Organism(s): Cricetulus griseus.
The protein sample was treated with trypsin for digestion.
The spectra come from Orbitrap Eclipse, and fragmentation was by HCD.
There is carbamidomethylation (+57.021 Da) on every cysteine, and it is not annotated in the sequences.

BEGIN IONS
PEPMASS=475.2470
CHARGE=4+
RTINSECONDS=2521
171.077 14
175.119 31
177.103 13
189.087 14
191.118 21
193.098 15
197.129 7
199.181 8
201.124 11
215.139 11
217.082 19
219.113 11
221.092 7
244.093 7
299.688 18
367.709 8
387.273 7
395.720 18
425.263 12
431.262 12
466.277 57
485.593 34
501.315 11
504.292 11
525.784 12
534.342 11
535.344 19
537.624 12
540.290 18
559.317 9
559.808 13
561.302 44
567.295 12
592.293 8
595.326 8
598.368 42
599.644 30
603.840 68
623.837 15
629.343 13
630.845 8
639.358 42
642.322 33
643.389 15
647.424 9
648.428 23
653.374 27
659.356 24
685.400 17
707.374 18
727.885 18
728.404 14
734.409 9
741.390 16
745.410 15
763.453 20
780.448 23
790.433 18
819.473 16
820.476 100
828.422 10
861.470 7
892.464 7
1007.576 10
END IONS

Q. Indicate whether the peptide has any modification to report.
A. No.

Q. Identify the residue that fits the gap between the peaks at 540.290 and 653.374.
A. A difference of 113.084 is observed; it matches leucine or isoleucine (L/I), residue mass 113.084.

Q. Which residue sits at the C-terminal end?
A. Arginine (R).

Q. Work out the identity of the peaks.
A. 175.119 [y1]; 425.263 [y3]; 540.290 [y4]; 653.374 [y5]; 790.433 [y6]; 395.720 [y6++]; 861.470 [y7]; 567.295 [y10++]; 623.837 [y11++]; 659.356 [y12++]; 727.885 [y13++]; 485.593 [y13+++]; 537.624 [y15+++]; 561.302 [y16+++]; 599.644 [y17+++]; 217.082 [b2]; 189.087 [a2]; 244.093 [internal-DAG]

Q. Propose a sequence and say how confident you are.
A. TDAGVHALSNAAHLDIHR
Match confidence: 0.99
Apparently also in the isolation window: KGDIFLVR, 2+, precursor 474.29. Ions: 387.273 [y3]; 534.342 [y4]; 647.424 [y5]; 819.473 [y7]